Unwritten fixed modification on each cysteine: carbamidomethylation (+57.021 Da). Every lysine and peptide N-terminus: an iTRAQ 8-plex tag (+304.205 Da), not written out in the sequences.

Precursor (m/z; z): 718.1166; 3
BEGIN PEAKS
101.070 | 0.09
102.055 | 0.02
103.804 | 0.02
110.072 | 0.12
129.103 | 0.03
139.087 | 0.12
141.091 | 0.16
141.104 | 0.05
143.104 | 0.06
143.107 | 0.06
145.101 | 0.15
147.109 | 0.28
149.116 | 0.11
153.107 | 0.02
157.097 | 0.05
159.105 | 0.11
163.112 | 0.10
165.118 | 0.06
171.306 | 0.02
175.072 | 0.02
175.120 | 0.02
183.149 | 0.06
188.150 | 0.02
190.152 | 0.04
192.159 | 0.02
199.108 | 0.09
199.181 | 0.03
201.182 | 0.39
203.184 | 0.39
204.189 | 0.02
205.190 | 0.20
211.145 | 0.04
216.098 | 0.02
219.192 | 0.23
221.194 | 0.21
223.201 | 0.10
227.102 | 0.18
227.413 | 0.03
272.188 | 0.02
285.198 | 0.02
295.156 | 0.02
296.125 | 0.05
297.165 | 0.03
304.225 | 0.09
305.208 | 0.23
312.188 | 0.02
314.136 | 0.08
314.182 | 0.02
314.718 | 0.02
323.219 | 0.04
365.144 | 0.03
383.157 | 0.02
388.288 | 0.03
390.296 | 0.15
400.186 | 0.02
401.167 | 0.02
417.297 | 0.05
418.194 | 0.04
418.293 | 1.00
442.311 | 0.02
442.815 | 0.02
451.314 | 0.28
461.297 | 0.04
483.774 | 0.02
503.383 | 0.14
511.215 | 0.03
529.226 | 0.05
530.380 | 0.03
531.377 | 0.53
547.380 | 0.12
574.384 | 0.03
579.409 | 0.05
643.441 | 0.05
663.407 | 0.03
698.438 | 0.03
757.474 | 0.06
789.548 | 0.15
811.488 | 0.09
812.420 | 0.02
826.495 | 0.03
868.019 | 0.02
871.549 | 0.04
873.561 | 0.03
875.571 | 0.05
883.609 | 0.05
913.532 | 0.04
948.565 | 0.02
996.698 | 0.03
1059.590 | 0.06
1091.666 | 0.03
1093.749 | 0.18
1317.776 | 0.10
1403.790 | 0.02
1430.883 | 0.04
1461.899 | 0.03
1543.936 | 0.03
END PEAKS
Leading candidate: LLPESSQPLKK, secure
Chemical formula: C77[13C]21H170N23[15N]3O26
Monoisotopic mass: 2151.3395 Da
Backbone bonds with an ion: 7 of 10
Peak annotations:
  451.31 y_1
  883.61 y_2
  442.31 y_2++
  996.70 y_3
  1093.75 y_4
  547.38 y_4++
  698.44 y_7++
  811.49 y_9++
  868.02 y_10++
  418.29 b_1
  531.38 b_2
  757.47 b_4
  1059.59 b_7
  826.50 b_5-H2O
  913.53 b_6-H2O
  390.30 a_1
  503.38 a_2
  296.13 internal PES-H2O
  314.14 internal PES
  401.17 internal PESS
  529.23 internal PESSQ
  643.44 internal PLK
  101.07 imm(Q)
  102.06 imm(E)
  305.21 intact tag

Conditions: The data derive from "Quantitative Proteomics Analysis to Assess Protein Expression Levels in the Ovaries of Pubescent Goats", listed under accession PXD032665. Species of origin: Capra hircus. Peptides were produced with trypsin as the protease. Analysis was carried out on Q Exactive HF.